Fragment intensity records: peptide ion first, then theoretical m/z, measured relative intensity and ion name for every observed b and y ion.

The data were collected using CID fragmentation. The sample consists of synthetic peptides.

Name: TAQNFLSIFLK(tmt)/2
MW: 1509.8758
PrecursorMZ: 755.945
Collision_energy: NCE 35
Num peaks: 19
301.151 1 b3
376.276 43 y1
415.194 4 b4
489.360 44 y2
548.852 2 y7++
562.262 15 b5
605.873 4 y8++
636.428 100 y3
669.903 17 y9++
675.346 26 b6
705.421 30 y10++
749.512 16 y4
836.544 44 y5
875.462 17 b8
949.628 30 y6
1022.531 20 b9
1096.697 6 y7
1135.615 18 b10
1210.740 7 y8

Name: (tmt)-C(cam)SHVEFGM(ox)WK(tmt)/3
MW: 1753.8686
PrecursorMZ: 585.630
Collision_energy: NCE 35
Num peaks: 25
307.650 53 b3++
355.199 12 y3++
357.184 42 b4++
376.276 67 y1
383.710 2 y4++
390.201 5 b1
421.705 100 b5++
457.244 19 y5++
477.233 9 b2
495.239 74 b6++
521.765 5 y6++
523.750 67 b7++
562.355 95 y2
571.299 12 y7++
597.268 67 b8++
614.292 58 b3
690.307 23 b9++
709.390 21 y3
713.360 26 b4
766.412 53 y4
842.403 28 b5
913.480 35 y5
989.471 5 b6
1042.523 14 y6
1046.493 7 b7

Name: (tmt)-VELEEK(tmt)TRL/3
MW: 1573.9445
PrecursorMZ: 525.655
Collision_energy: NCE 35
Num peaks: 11
373.758 44 y4++
438.279 100 y5++
458.281 56 b2
502.801 22 y6++
559.343 44 y7++
571.365 22 b3
593.858 67 b6++
623.864 33 y8++
644.382 33 b7++
700.408 78 b4
829.450 22 b5

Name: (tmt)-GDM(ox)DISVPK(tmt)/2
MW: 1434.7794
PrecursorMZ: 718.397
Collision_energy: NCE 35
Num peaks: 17
287.192 2 b1
330.218 2 y4++
376.276 6 y1
402.219 28 b2
473.328 100 y2
549.254 2 b3
572.397 7 y3
659.429 18 y4
664.281 36 b4
772.513 46 y5
777.365 8 b5
864.397 8 b6
887.540 2 y6
963.465 39 b7
1034.575 16 y7
1060.518 1 b8
1149.602 2 y8

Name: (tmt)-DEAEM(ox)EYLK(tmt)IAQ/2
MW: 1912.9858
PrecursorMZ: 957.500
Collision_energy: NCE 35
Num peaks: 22
345.197 14 b1
474.240 16 b2
545.277 9 b3
620.844 1 y8++
674.319 24 b4
688.456 17 y4
785.405 2 y11++
792.405 82 b9++
801.540 9 y5
821.355 6 b5
848.947 100 b10++
884.466 78 b11++
950.397 1 b6
964.603 11 y6
1093.646 9 y7
1113.461 9 b7
1226.545 11 b8
1240.681 7 y8
1369.724 3 y9
1440.761 7 y10
1569.803 4 y11
1696.887 2 b10

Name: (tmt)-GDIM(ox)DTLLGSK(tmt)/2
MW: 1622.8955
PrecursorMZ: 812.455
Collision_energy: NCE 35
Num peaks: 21
287.192 3 b1
373.752 2 y5++
376.276 13 y1
402.219 44 b2
463.308 9 y2
515.303 14 b3
520.329 41 y3
633.413 27 y4
662.338 5 b4
746.497 13 y5
777.365 47 b5
847.545 100 y6
878.413 6 b6
962.572 14 y7
991.497 12 b7
1104.581 22 b8
1109.607 7 y8
1161.602 5 b9
1222.691 18 y9
1248.634 6 b10
1337.718 1 y10